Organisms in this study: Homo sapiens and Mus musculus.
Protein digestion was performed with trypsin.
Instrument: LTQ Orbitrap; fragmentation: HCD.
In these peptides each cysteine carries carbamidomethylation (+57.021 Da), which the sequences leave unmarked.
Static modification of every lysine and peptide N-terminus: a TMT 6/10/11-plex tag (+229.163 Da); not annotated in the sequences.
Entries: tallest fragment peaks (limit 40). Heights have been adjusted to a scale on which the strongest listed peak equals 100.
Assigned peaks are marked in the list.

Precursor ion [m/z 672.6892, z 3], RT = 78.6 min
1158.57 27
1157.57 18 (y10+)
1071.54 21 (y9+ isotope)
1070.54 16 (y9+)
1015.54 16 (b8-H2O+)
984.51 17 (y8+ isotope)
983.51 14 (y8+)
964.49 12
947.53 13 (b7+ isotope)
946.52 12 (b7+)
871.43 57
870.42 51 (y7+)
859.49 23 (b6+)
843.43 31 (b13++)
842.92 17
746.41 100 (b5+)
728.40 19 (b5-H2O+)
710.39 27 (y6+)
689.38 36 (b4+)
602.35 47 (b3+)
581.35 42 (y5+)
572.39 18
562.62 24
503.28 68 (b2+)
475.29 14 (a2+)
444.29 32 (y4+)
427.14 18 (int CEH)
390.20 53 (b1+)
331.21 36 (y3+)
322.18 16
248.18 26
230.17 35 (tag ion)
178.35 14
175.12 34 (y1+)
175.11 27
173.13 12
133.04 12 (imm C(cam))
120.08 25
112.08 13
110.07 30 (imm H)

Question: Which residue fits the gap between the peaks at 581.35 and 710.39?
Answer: The distance between the peaks is 129.04, which fits the residue mass of glutamate (E), 129.04.

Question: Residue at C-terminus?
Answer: Residue: arginine (R).

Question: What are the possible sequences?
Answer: CLVSGLSSLCEHLGVR - 0.99

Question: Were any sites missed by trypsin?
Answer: No missed sites.

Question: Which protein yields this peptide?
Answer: Sec1 family domain-containing protein 2 (SCFD2, Q8WU76, Homo sapiens), residues 218 to 233 (other genes whose proteins hold it: 1).

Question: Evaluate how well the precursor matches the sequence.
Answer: Calculated m/z 672.6904 implies an error of -1.9 ppm.